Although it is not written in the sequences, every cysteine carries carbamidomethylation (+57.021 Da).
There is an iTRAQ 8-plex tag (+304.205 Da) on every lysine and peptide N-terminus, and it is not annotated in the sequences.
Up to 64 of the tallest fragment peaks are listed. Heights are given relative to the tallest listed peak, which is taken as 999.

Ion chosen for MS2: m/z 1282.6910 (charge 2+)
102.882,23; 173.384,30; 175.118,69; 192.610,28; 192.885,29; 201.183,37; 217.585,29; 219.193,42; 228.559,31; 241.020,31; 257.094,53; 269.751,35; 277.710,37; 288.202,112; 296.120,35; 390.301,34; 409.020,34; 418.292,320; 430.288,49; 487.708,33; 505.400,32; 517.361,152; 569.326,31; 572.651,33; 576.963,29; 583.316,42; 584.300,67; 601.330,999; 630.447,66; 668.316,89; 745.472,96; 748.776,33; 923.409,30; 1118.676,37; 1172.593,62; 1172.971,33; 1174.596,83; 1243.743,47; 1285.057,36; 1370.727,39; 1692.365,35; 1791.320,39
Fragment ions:
| m/z | ion |
|---|---|
| 175.118 | y1 |
| 288.202 | y2 |
| 601.330 | y5 |
| 1174.596 | y10 |
| 418.292 | b1 |
| 517.361 | b2 |
| 630.447 | b3 |
| 745.472 | b4 |
| 1243.743 | b9 |
| 583.316 | y5-18 |
| 584.300 | y5-17 |
| 1370.727 | y12-64 |
| 390.301 | a1 |
Proposed peptide: LVLDGNTILM(ox)PTIFDPSELR
Assignment confidence: 0.90
Could also be: none
Matched intensity: 66%
Backbone bonds with an ion: 9 of 19
Protein: Acetyl-coa carboxylase (ACC1, B7G7S4)
Residues: 713-732

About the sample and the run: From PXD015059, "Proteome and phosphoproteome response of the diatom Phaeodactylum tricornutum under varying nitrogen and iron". Taxon: Phaeodactylum tricornutum. Sample conditions: material: cells. Digestion protease: trypsin. Instrument of acquisition: LTQ Orbitrap Velos.